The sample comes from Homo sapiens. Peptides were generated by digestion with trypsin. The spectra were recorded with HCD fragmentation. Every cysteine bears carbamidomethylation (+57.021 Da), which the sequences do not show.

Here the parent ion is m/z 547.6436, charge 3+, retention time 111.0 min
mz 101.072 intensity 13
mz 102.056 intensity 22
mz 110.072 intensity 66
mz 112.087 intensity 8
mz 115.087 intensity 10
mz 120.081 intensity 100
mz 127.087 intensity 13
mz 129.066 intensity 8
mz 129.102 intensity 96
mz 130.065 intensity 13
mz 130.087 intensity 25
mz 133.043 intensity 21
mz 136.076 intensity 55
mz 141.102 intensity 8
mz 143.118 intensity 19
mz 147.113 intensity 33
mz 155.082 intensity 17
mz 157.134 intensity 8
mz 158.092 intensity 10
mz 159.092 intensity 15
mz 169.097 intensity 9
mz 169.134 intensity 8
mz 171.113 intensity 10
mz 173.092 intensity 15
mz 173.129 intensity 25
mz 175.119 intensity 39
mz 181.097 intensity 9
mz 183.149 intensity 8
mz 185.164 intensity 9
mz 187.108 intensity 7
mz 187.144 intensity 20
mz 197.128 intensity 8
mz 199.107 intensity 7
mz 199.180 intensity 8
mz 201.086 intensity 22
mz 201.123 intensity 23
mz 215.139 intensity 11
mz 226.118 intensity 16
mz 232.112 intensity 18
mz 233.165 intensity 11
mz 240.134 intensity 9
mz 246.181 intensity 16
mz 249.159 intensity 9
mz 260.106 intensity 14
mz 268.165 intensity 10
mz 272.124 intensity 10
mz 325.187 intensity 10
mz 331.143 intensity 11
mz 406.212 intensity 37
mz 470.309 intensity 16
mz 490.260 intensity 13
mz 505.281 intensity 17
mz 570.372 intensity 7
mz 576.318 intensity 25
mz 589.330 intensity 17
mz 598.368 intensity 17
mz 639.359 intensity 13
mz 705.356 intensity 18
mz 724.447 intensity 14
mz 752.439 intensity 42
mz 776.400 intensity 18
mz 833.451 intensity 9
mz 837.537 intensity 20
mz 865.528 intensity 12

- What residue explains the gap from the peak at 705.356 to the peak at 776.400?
  Difference 71.044, in line with alanine (A) (residue mass 71.037).

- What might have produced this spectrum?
  LSLRQPGLAEAVCVK (prob. 99%)

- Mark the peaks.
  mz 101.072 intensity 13 imm(Q)
mz 102.056 intensity 22 imm(E)
mz 110.072 intensity 66 ?
mz 112.087 intensity 8 imm(R-17)
mz 115.087 intensity 10 ?
mz 120.081 intensity 100 ?
mz 127.087 intensity 13 ?
mz 129.066 intensity 8 ?
mz 129.102 intensity 96 y1-18
mz 130.065 intensity 13 ?
mz 130.087 intensity 25 y1-17
mz 133.043 intensity 21 imm(C(cam))
mz 136.076 intensity 55 ?
mz 141.102 intensity 8 ?
mz 143.118 intensity 19 ?
mz 147.113 intensity 33 y1
mz 155.082 intensity 17 ?
mz 157.134 intensity 8 ?
mz 158.092 intensity 10 ?
mz 159.092 intensity 15 ?
mz 169.097 intensity 9 ?
mz 169.134 intensity 8 ?
mz 171.113 intensity 10 ?
mz 173.092 intensity 15 ?
mz 173.129 intensity 25 a2
mz 175.119 intensity 39 ?
mz 181.097 intensity 9 ?
mz 183.149 intensity 8 ?
mz 185.164 intensity 9 ?
mz 187.108 intensity 7 ?
mz 187.144 intensity 20 ?
mz 197.128 intensity 8 ?
mz 199.107 intensity 7 ?
mz 199.180 intensity 8 ?
mz 201.086 intensity 22 ?
mz 201.123 intensity 23 b2
mz 215.139 intensity 11 ?
mz 226.118 intensity 16 ?
mz 232.112 intensity 18 ?
mz 233.165 intensity 11 ?
mz 240.134 intensity 9 ?
mz 246.181 intensity 16 y2
mz 249.159 intensity 9 ?
mz 260.106 intensity 14 ?
mz 268.165 intensity 10 internal-PGL
mz 272.124 intensity 10 internal-AEA
mz 325.187 intensity 10 ?
mz 331.143 intensity 11 internal-AVC
mz 406.212 intensity 37 y3
mz 470.309 intensity 16 b4
mz 490.260 intensity 13 ?
mz 505.281 intensity 17 y4
mz 570.372 intensity 7 a5
mz 576.318 intensity 25 y5
mz 589.330 intensity 17 ?
mz 598.368 intensity 17 b5
mz 639.359 intensity 13 ?
mz 705.356 intensity 18 y6
mz 724.447 intensity 14 a7
mz 752.439 intensity 42 b7
mz 776.400 intensity 18 y7
mz 833.451 intensity 9 ?
mz 837.537 intensity 20 a8
mz 865.528 intensity 12 b8

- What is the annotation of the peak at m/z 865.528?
  Peak m/z 865.528 -> b8: the first 8 residues (LSLRQPGL), charge 1+.